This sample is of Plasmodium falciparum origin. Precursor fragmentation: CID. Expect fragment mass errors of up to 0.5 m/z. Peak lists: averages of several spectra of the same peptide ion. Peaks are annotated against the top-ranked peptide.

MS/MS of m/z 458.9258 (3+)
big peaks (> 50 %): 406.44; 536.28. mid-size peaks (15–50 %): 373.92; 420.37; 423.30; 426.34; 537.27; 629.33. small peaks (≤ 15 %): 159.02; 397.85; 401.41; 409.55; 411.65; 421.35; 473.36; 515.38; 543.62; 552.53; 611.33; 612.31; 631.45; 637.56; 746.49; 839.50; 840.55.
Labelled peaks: 536.28 [y_4] | 406.44 [y_10³⁺] | 420.37 [b_8²⁺] | 629.33 [b_6] | 537.27 [y_4+i] | 423.30 [y_3] | 373.92 [y_6²⁺] | 637.56 [y_11²⁺] | 839.50 [b_8] | 552.53 [y_9²⁺] | 612.31 [b_6-NH3] | 746.49 [y_6] | 631.45 [y_5-H2O] | 840.55 [b_8+i] | 515.38 [b_5] | 159.02 [b_2]
Peptide candidates: {"TGIKDNPLIFEK": "very strong"}
Modified residues: none | Monoisotopic mass: 1373.7555 Da | Intensity explained: 87% | Backbone bonds with an ion: 7 of 11